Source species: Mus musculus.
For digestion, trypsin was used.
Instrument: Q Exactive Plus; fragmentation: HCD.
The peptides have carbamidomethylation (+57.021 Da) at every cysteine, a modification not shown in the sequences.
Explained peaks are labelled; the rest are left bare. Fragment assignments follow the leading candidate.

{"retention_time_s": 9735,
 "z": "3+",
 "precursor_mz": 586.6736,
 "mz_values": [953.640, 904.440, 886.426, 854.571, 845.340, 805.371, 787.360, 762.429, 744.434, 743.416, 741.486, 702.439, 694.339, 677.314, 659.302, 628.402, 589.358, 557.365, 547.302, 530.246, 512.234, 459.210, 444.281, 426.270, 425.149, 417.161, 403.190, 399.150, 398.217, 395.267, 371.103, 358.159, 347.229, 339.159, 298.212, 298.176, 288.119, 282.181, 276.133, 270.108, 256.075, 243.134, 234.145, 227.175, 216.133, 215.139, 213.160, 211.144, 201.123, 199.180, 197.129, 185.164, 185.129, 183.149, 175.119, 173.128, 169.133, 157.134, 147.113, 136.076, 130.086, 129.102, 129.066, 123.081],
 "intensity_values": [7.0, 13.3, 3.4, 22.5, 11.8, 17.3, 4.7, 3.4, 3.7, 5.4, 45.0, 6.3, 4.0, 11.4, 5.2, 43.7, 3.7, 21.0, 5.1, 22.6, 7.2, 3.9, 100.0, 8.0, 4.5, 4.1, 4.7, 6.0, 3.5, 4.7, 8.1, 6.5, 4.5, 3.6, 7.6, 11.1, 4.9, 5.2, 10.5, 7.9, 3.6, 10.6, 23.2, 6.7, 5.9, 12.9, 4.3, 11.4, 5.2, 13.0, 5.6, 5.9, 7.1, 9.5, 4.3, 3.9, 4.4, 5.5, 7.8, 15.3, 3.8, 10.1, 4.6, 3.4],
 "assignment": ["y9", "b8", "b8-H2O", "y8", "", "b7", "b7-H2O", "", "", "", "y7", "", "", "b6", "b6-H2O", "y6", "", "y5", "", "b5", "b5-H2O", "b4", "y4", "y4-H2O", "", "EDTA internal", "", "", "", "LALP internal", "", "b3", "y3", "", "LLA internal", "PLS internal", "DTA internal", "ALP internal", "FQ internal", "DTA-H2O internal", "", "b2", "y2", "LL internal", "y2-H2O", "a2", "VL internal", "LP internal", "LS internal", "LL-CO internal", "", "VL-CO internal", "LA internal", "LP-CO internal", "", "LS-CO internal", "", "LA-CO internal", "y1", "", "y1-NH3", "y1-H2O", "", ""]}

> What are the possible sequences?
LEDTAFQVLLALPLSK (confidence 99%)

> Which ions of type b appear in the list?
b2, b3, b4, b5, b6, b7 and b8.

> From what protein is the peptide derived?
Leucine-rich PPR motif-containing protein, mitochondrial (Lrpprc, Q6PB66), residues 349 to 364.

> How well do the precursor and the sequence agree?
Expected m/z 586.6731; deviation +0.8 ppm.

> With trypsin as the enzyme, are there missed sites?
None present.